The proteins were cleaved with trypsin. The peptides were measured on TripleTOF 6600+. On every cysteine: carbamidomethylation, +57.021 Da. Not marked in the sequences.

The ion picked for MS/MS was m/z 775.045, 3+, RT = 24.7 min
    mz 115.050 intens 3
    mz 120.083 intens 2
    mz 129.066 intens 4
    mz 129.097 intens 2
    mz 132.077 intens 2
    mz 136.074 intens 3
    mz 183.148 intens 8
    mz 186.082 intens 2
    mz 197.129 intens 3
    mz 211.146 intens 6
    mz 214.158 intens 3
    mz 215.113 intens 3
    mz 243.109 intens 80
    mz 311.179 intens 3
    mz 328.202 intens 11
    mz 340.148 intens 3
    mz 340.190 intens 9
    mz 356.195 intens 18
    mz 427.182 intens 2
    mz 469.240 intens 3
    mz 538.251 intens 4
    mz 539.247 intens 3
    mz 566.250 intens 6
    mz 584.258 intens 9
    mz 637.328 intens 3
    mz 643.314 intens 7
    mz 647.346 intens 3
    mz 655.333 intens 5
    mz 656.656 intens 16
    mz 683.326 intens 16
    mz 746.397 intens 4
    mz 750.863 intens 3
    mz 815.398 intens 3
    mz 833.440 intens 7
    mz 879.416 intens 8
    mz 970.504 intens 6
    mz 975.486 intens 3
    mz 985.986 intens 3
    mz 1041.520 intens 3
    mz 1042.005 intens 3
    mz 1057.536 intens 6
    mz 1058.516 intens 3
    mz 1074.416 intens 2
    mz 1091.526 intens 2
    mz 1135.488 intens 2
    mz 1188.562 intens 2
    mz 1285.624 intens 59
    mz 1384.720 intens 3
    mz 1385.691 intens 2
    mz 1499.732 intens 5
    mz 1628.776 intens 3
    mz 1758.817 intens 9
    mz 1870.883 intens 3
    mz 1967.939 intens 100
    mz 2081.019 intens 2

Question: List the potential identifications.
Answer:
- GGQIPIEEDVPMSHSVEETLR | 99%

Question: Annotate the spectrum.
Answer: b2 = 115.050, IP-CO internal = 183.148, VP internal = 197.129, IP internal = 211.146, a3 = 215.113, b3 = 243.109, a4 = 328.202, PIE internal = 340.190, b4 = 356.195, PIEED internal = 584.258, y11 2+ = 643.314, y5 = 647.346, PIEEDV internal = 683.326, y6 = 746.397, y7 = 833.440, y15 2+ = 879.416, y8 = 970.504, y17-H2O 2+ = 975.486, y9 = 1057.536, y10 = 1188.562, y11 = 1285.624, y13 = 1499.732, y14 = 1628.776, y16 = 1870.883, y17 = 1967.939, y18 = 2081.019

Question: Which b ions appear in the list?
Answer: b2, b3 and b4.